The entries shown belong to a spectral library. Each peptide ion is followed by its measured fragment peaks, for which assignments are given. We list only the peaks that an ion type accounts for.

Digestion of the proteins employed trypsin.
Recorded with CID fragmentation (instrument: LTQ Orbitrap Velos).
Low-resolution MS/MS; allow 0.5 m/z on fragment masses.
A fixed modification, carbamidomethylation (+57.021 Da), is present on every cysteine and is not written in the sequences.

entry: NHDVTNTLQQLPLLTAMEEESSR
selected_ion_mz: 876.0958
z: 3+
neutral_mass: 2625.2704
peaks:
  - [1362.7, 1000, "y12"]
  - [681.7, 492, "b12++ or y12++"]
  - [1039.5, 465, "y9"]
  - [1363.8, 459, "y12 M+1"]
  - [836.1, 429, "b15-H2O++"]
  - [736.4, 423, "y6"]
  - [794.7, 414, "b14++"]
  - [1075.4, 383, "b19++"]
  - [1152.6, 364, "y10"]
  - [1139.9, 357, "b20++"]
  - [1264.7, 337, "b11"]
  - [607.3, 324, "y5"]
  - [1023.6, 319, "b9"]
  - [576.3, 311, "b10++"]
  - [849.4, 263, "y7-H2O"]
  - [764.4, 195, "b7-H2O"]
  - [1040.5, 193, "y9 M+1"]
  - [478.2, 175, "y4"]
  - [349.1, 173, "y3 or b3-H2O"]
  - [1153.6, 165, "y10 M+1"]
  - [1344.7, 161, "y12-H2O or b12-NH3"]
  - [512.4, 141, "b9++"]
  - [1024.6, 134, "b9 M+1"]
Confidence in the match: high

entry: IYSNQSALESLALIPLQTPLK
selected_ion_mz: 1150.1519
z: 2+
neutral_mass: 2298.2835
peaks:
  - [796.5, 1000, "y7"]
  - [909.6, 429, "y8"]
  - [797.6, 412, "y7 M+1"]
  - [1503.9, 390, "b14"]
  - [1093.7, 314, "y10"]
  - [1094.8, 242, "y10 M+1"]
  - [1390.9, 234, "b13"]
  - [910.6, 194, "y8 M+1"]
  - [1022.7, 186, "y9"]
  - [1294.0, 164, "y12"]
  - [1487.0, 141, "b14-NH3"]
  - [1391.9, 136, "b13 M+1"]
  - [1485.9, 123, "b14-H2O"]
  - [1295.0, 113, "y12 M+1"]
  - [1277.7, 83, "b12"]
  - [1206.8, 81, "y11 or b11"]
  - [1536.2, 73, "y14"]
  - [1023.8, 68, "y9 M+1"]
  - [1373.8, 65, "b13-NH3"]
  - [1537.1, 62, "y14 M+1"]
  - [1259.8, 57, "b12-H2O"]
  - [1488.0, 55, "b14-NH3 M+1"]
  - [1372.7, 47, "b13-H2O"]
  - [1842.1, 47, "b17"]
  - [989.5, 46, "b9-NH3"]
  - [1006.6, 46, "b9"]
  - [1278.7, 41, "b12 M+1"]
  - [778.6, 40, "y7-H2O"]
  - [586.5, 36, "y5"]
  - [1843.2, 31, "b17 M+1"]
  - [357.3, 27, "y3"]
  - [1822.2, 25, "y17"]
  - [568.5, 23, "y5-H2O"]
Confidence in the match: high